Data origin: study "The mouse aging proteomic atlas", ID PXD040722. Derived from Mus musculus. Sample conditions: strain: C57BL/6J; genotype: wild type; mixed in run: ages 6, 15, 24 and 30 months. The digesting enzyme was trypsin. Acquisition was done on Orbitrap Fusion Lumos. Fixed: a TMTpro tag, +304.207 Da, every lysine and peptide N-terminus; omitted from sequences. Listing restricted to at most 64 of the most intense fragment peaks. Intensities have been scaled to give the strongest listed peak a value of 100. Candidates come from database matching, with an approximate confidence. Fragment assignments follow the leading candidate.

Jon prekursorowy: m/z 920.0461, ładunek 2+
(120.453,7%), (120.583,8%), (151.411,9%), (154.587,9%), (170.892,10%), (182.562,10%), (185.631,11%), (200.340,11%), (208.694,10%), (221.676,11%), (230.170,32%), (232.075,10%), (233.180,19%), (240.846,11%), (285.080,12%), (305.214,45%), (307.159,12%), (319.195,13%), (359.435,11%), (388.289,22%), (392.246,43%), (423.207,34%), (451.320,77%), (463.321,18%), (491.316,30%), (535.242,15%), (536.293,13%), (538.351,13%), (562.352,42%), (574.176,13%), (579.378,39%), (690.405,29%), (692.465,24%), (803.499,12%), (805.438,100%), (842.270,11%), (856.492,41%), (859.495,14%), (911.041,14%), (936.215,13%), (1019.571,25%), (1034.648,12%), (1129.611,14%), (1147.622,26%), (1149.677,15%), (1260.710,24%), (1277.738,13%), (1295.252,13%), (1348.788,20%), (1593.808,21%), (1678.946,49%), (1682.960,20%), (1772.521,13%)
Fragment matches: 305.214 (cleaved tag) | 392.246 (b1+) | 451.320 (y1+) | 463.321 (a2+) | 491.316 (b2+) | 562.352 (b3+) | 579.378 (y2+) | 690.405 (b4+) | 692.465 (y3+) | 803.499 (y4-NH3+) | 805.438 (b5+) | 911.041 (prec-H2O++) | 1019.571 (b7+) | 1034.648 (y6+) | 1129.611 (b8-H2O+) | 1147.622 (b8+) | 1149.677 (y7+) | 1260.710 (b9+) | 1277.738 (y8+) | 1348.788 (y9+)
Sequence: SVAQDITQLQK
Probability: 99%
Could also be: none
Mods: only the fixed ones
Chemical formula: C68[13C]14H141N17[15N]4O25
Monoisotopic mass: 1838.0759 Da
Mass error: +1.0 ppm
Share of listed intensity explained: 54%
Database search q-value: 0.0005
Protein match: Dual specificity protein phosphatase 3 (Dusp3, Q9D7X3)
Residues: 43-53
Termini: one end was not made by the enzyme
Order taken from the database: I6-T7